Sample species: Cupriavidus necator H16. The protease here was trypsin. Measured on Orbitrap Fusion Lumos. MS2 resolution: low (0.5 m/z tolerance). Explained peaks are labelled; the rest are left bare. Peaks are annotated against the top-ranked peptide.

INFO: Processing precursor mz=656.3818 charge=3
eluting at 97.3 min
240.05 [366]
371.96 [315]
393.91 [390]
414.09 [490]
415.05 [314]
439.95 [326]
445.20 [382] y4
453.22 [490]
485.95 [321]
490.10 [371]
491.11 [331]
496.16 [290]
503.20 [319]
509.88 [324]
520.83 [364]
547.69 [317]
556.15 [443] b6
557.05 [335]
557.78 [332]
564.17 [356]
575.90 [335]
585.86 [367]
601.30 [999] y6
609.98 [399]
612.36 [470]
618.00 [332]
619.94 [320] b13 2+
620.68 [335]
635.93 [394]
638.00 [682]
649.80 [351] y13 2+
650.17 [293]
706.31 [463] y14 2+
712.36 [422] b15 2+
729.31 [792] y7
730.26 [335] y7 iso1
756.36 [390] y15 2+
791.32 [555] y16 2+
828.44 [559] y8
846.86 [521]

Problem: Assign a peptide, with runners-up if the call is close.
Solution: GTVQAVLGDKVAVQGVNIAK 0.99

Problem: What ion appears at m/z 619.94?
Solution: m/z 619.94 is labelled b13 2+, which refers to the first 13 residues (GTVQAVLGDKVAV), charge 2+.

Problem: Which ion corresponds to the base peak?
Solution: At m/z 601.30: y6, corresponding to the last 6 residues (GVNIAK), charge 1+.

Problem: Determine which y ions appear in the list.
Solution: y4, y6, y7, y8, y13, y14, y15 and y16.

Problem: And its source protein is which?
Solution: Large ribosomal subunit protein uL24 (rplX, Q0K630), residues 22 to 41.